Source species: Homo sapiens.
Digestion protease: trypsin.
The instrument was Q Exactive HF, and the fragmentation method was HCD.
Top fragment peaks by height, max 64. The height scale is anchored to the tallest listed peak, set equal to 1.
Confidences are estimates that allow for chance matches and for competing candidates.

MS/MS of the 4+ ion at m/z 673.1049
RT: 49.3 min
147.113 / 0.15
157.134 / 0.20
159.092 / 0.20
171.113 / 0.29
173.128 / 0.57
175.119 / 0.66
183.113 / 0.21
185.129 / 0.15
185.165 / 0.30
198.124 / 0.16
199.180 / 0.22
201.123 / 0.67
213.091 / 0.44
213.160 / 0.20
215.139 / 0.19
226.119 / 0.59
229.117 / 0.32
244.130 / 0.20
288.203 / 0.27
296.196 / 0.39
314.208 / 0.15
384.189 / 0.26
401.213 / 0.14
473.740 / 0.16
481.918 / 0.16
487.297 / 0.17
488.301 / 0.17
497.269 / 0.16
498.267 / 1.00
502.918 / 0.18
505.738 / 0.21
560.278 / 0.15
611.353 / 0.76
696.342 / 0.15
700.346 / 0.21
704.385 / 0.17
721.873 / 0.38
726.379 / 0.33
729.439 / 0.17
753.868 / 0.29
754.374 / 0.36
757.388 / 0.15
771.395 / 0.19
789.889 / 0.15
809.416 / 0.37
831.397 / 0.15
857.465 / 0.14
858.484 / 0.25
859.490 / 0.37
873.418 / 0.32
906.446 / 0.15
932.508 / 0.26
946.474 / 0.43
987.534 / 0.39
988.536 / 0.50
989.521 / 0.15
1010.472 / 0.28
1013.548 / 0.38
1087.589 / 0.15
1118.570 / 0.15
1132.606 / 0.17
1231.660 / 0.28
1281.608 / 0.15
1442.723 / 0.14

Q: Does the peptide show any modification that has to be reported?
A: Yes. To report: oxidation on M18.

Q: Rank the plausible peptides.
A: LSLVLDKDEVAPQSAIHM(ox)DLPPER (secure, 99%)

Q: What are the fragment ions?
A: 175.12 is y1, 401.21 is y3, 498.27 is y4, 611.35 is y5, 726.38 is y6, 873.42 is y7, 1010.47 is y8, 505.74 is y8^2+, 753.87 is y13^2+, 502.92 is y13^3+, 201.12 is b2, 314.21 is b3, 1013.55 is b9, 384.19 is y3-NH3, 809.42 is y7-CH4SO, 946.47 is y8-CH4SO, 473.74 is y8-CH4SO^2+, 696.34 is y12-H2O^2+, 721.87 is y13-CH4SO^2+, 183.11 is b2-H2O, 296.20 is b3-H2O, 173.13 is a2, 497.27 is int. PQSAI, 754.37 is y13^2+ 13C

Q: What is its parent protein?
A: Protein AHNAK2 (AHNAK2, Q8IVF2), residues 4986 to 5009.